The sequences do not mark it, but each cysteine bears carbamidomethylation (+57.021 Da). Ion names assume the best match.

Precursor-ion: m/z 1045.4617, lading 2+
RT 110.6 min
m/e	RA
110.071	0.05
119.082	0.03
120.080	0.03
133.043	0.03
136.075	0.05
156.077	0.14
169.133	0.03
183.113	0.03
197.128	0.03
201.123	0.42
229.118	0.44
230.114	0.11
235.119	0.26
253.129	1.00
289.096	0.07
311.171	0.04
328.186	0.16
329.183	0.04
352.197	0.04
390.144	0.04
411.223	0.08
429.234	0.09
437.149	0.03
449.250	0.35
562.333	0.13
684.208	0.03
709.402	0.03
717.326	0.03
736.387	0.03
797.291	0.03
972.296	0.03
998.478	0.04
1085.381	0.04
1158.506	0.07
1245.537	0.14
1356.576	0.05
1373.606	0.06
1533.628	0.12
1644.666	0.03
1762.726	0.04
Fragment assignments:
253.129 y2
229.118 b2
201.123 a2
449.250 y4
235.119 y2-18
328.186 b3
1245.537 y10
156.077 y1
562.333 y5
1533.628 y12
230.114 internal-TQ
429.234 b4
411.223 b4-18
1158.506 y9
289.096 internal-QC
1373.606 y11
110.071 immonium H
1356.576 y11-17
390.144 internal-TQC
998.478 y8
1762.726 y14
329.183 internal-VTQ
352.197 y3
311.171 internal-VTQ-18
437.149 internal-CEF
709.402 y6
133.043 immonium C(cam)
717.326 b6
1644.666 y13-17
120.080 immonium F
169.133 internal-PV-28
197.128 internal-PV
Possible sequences:
1) DIVTQCQSCCEFLPVPH, probability 99%
Mods: only the fixed ones
Chemical formula: C88H136N24O29S3
Mass error: +1.0 ppm
Explained intensity: 94%
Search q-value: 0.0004
Order not fixed by the main ion series: D1-I2, C10-E11

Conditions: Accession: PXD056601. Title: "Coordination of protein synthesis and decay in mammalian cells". Sample source (organism): Mus musculus. Protein cleavage by trypsin. The spectra come from Orbitrap Exploris 480, and fragmentation was by HCD.